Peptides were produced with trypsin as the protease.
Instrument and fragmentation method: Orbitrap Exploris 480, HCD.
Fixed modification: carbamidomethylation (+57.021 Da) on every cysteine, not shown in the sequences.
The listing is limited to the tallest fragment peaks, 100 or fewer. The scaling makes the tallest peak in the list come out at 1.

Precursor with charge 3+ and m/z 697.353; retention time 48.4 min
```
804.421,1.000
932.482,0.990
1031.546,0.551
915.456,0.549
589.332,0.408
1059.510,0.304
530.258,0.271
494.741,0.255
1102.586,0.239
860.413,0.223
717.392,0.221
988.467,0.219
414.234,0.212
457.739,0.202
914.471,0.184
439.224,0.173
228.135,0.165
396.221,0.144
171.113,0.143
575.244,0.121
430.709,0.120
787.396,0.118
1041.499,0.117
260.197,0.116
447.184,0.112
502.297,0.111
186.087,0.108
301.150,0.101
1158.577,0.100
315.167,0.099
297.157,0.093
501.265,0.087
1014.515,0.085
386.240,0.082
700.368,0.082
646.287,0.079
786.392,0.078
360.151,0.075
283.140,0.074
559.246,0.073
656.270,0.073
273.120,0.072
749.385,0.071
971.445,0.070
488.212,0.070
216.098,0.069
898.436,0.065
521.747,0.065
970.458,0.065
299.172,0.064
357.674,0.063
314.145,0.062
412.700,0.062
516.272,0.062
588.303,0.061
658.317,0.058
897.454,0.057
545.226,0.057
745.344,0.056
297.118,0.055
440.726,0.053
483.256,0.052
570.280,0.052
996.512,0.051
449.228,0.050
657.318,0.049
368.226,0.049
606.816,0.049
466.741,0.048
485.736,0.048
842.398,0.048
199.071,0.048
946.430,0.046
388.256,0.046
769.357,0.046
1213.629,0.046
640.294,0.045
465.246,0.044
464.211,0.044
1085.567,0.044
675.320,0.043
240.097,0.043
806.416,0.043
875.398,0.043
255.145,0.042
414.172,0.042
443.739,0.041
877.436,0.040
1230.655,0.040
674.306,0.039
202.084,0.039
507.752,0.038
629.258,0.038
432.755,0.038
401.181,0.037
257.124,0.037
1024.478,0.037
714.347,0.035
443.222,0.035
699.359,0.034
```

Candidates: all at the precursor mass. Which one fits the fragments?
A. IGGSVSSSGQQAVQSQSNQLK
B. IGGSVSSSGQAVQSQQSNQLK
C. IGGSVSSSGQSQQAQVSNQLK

Which one? A, IGGSVSSSGQQAVQSQSNQLK.

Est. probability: 99%
Annotation:
171.113,b2
186.087,int. GQ
202.084,int. SN
216.098,int. QS
228.135,b3
257.124,int. QQ
260.197,y2
273.120,int. SGQ
297.157,b4-H2O
299.172,int. QAV
301.150,int. GGSV
314.145,int. GQQ
315.167,b4
360.151,int. SSGQ
386.240,a5
388.256,y3
396.221,b5-H2O
401.181,int. SGQQ
414.234,b5
443.222,int. VQSQ
457.739,y8-H2O^2
466.741,y8^2
483.256,b6-H2O
501.265,b6
502.297,y4
516.272,y9^2
570.280,b7-H2O
588.303,b7
589.332,y5
606.816,y11-H2O^2
657.318,b8-H2O
675.320,b8
699.359,y13-H2O^2
700.368,y6-NH3
714.347,b9-H2O
717.392,y6
786.392,y15-H2O^2
787.396,y7-NH3
804.421,y7
842.398,b10-H2O
860.413,b10
914.471,y8-H2O
915.456,y8-NH3
932.482,y8
970.458,b11-H2O
971.445,b11-NH3
988.467,b11
1014.515,y9-NH3
1031.546,y9
1041.499,b12-H2O
1059.510,b12
1085.567,y10-NH3
1102.586,y10
1158.577,b13
1213.629,y11-NH3
1230.655,y11